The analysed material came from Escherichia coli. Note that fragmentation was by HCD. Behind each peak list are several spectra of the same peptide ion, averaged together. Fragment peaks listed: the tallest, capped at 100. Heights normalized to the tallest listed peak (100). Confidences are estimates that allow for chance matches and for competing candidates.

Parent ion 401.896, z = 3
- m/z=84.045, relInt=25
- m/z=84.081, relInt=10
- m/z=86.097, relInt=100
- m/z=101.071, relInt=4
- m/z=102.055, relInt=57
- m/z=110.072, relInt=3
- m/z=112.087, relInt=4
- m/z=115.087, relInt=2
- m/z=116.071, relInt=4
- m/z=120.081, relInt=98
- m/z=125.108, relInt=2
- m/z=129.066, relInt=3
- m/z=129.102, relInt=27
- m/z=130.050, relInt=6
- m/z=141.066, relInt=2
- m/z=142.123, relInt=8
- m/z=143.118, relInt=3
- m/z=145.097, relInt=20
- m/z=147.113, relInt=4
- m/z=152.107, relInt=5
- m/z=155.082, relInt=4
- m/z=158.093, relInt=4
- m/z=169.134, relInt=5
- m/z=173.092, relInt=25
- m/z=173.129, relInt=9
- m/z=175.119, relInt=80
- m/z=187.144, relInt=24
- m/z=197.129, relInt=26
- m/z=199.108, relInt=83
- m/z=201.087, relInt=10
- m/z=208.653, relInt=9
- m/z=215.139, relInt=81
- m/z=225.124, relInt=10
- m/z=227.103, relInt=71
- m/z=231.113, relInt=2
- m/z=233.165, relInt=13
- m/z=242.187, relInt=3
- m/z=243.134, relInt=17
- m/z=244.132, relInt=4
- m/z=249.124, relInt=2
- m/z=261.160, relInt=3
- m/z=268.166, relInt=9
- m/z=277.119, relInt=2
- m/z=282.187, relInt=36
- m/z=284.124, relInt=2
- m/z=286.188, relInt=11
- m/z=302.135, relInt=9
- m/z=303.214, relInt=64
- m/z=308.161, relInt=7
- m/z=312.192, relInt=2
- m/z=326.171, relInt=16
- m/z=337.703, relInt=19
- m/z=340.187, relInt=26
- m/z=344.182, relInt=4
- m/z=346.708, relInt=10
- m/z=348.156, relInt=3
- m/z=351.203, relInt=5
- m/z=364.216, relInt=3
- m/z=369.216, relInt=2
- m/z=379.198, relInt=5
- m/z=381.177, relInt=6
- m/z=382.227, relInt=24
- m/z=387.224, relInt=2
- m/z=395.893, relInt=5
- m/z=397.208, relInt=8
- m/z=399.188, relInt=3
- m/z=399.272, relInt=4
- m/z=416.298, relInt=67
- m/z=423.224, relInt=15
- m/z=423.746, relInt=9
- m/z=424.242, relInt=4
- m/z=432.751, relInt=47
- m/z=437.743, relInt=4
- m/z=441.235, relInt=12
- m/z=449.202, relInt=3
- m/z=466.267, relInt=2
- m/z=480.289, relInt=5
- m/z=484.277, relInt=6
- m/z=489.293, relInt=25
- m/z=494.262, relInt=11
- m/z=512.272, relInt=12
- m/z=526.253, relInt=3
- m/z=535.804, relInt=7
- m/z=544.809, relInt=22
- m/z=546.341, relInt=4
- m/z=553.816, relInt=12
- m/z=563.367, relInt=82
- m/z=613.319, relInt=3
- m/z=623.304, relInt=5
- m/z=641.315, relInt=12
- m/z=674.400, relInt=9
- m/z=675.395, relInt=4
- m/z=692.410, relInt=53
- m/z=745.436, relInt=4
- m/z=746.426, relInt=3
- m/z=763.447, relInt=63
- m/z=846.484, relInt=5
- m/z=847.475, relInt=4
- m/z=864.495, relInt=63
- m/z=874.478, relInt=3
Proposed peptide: PELTAEFIKR
Chance of being right: 99%
Modified residues: none
Intensity explained: 91%
Bonds covered: 9 of 9
From protein: Trigger factor (tig, P0A850)
Position in protein: 246-255
Protein's organism: Escherichia coli
Residues whose order the peaks leave open: none
Explained peaks:
84.045,imm E-18
84.081,imm K-17
86.097,imm L/I
102.055,imm E
112.087,imm R-17
120.081,imm F
145.097,TA-28 internal
155.082,TA-18 internal
158.093,y1-17
173.092,TA internal
175.119,y1
187.144,LT-28 internal
197.129,LT-18 internal
199.108,a2
201.087,AE internal
208.653,y3^2+
215.139,LT internal
225.124,EL-18 internal
227.103,b2
233.165,FI-28 internal
242.187,IK internal
243.134,EL internal
249.124,EF-28 internal
261.160,FI internal
277.119,EF internal
282.187,y4^2+
284.124,TAE-18 internal
286.188,y2-17
302.135,TAE internal
303.214,y2
312.192,a3
326.171,ELT-18 internal
337.703,y5-18^2+
340.187,b3
344.182,ELT internal
346.708,y5^2+
348.156,AEF internal
382.227,y6^2+
395.893,p-18^3+
399.272,y3-17
416.298,y3
423.224,b4-18
423.746,y7-18^2+
424.242,y7-17^2+
432.751,y7^2+
441.235,b4
449.202,TAEF internal
480.289,y8-18^2+
484.277,a5
489.293,y8^2+
494.262,b5-18
512.272,b5
544.809,y9-18^2+
546.341,y4-17
553.816,y9^2+
563.367,y4
613.319,a6
623.304,b6-18
641.315,b6
674.400,y5-18
675.395,y5-18 M+1
692.410,y5
745.436,y6-18
746.426,y6-17
763.447,y6
846.484,y7-18
847.475,y7-17
864.495,y7